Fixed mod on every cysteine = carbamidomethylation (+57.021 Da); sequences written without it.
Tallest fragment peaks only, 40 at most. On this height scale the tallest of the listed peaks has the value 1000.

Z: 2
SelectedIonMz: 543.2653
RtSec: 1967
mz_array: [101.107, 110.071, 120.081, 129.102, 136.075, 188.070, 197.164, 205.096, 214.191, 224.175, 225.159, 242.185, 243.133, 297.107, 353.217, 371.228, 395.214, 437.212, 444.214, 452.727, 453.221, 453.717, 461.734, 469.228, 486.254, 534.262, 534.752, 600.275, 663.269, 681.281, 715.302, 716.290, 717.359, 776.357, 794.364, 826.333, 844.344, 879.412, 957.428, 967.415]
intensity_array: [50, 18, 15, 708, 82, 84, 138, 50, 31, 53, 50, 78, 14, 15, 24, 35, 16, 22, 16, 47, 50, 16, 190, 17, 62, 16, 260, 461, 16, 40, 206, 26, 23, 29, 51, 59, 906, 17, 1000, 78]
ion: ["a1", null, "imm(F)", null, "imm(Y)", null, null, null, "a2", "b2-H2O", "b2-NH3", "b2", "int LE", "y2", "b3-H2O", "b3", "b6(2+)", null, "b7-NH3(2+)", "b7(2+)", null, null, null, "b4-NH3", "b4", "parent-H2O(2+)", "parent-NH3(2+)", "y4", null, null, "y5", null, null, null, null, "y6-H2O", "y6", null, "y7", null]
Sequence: KLEDFRDY (99%)
PTMs: none
Chemical formula: C49H72N12O16
Monoisotopic mass: 1084.5189 Da
Mass error: -2.6 ppm
Explained intensity: 69%
Bonds covered: 6 of 7
Precursor neutral mass: 1084.516 Da
Residues whose order the peaks leave open: F5-R6

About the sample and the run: Source organism: Homo sapiens. MS2 fragmentation method: HCD.